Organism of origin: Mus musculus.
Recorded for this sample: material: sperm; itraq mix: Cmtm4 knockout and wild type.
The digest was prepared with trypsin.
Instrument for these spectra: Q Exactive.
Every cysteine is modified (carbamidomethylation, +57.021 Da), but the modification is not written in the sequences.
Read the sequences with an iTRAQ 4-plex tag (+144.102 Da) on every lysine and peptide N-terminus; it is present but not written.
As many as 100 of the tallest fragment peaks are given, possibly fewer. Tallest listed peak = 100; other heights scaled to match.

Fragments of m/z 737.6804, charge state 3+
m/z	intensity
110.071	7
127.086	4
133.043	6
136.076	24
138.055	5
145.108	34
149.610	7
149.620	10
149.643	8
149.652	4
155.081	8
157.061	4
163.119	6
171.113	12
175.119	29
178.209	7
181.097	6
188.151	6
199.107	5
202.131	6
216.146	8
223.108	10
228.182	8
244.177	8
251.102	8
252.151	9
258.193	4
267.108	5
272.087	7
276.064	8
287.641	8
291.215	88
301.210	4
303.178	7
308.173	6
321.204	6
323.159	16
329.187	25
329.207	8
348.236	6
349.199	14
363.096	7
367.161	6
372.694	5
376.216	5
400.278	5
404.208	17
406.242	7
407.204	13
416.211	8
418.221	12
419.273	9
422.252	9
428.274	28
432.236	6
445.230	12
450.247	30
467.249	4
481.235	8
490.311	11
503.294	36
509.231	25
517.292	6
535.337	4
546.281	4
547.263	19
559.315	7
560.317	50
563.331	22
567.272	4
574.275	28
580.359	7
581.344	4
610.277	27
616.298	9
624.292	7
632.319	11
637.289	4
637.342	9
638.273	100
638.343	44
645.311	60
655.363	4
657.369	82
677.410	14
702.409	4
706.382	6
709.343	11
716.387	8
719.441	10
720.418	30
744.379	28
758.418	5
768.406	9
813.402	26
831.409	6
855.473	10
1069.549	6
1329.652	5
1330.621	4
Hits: {"YHEAVSYSCDPTPGPDK": "confident, 99%"}
Elemental formula: C91[13C]6H143N23[15N]2O32S; Calculated monoisotopic mass: 2210.0194 Da; Mass error: +0.0 ppm; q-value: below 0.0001; Source protein: Membrane cofactor protein (Cd46, O88174); Protein positions: 194-210; Species: Mus musculus; Measured neutral mass: 2210.019 Da; Order not fixed by the main ion series: Y7-D10
Annotation: immonium H 110.071 | immonium C(cam) 133.043 | immonium Y 136.076 | tag ion 145.108 | y3^2 252.151 | b3^2 287.641 | y1 291.215 | b1 308.173 | b4^2 323.159 | y5^2 329.187 | SCD internal 363.096 | PGPD internal 367.161 | b5^2 372.694 | y2 406.242 | b6-18^2 407.204 | b6^2 416.211 | b2 445.230 | y3 503.294 | a3 546.281 | y4 560.317 | b3 574.275 | b4 645.311 | y5 657.369 | a5 716.387 | b5 744.379 | y6 758.418 | b6-18 813.402 | b6 831.409 | y7 855.473